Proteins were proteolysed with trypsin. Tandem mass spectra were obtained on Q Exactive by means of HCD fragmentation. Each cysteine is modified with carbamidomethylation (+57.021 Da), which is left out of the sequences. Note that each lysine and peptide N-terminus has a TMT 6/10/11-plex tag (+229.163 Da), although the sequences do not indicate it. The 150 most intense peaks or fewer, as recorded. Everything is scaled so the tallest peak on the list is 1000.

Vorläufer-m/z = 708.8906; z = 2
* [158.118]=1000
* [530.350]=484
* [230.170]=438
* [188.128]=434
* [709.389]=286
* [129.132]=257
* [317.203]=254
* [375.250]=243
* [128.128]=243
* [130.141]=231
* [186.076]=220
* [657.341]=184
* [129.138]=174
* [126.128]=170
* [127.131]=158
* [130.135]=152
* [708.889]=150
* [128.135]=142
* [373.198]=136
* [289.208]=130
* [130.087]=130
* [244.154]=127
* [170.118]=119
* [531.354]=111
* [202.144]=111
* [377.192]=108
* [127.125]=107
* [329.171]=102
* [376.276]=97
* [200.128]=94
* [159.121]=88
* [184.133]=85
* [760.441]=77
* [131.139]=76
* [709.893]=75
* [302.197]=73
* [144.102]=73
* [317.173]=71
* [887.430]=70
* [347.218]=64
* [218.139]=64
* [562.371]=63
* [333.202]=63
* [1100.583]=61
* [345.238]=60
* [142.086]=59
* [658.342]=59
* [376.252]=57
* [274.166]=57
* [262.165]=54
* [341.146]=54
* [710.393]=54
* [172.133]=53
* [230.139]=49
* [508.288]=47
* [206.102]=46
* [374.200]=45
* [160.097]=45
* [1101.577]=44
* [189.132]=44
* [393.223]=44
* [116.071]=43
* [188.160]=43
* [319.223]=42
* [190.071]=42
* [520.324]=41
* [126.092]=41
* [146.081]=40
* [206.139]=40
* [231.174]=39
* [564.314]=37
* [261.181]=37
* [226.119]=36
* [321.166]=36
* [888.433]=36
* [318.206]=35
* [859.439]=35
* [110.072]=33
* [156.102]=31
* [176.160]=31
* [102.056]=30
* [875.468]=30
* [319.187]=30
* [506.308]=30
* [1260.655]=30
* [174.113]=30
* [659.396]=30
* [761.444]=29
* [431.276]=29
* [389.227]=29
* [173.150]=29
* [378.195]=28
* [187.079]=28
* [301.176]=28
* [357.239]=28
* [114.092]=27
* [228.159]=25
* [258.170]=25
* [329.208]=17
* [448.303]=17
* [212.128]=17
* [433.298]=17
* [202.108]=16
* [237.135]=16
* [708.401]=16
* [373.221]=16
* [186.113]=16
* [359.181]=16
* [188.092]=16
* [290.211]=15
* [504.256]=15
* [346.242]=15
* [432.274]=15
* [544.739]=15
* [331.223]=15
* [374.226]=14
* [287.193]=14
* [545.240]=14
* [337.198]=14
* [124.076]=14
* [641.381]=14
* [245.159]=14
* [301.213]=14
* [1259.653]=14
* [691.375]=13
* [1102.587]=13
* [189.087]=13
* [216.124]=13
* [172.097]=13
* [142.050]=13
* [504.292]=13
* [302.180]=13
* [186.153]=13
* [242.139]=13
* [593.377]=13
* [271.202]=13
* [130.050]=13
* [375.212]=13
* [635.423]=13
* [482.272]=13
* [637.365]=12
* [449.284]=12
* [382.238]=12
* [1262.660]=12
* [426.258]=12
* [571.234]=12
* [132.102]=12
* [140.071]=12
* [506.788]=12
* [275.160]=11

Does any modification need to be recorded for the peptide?
No reportable modification.

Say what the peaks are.
530.350 y3; 230.170 cleaved tag; 129.132 reporter; 317.203 b1; 128.128 reporter; 130.141 reporter; 657.341 b4; 129.138 reporter; 126.128 reporter; 127.131 reporter; 130.135 reporter; 708.889 prec^2; 128.135 reporter; 289.208 a1; 531.354 y3 iso1; 127.125 reporter; 376.276 y1; 760.441 y5; 131.139 reporter; 887.430 b6; 1100.583 y8; 658.342 b4 iso1; 341.146 internal-PQD; 1101.577 y8 iso1; 231.174 cleaved tag iso1; 888.433 b6 iso1; 318.206 b1 iso1; 859.439 a6; 102.056 E immonium; 875.468 y6; 659.396 y4; 761.444 y5 iso1; 433.298 y2; 290.211 a1 iso1; 641.381 y4-18; 1102.587 y8 iso2; 571.234 internal-PQDTE

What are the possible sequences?
1. SPQDTEPGK [firm, 99%]

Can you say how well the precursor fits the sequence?
+0.3 ppm, based on a calculated m/z of 708.8904.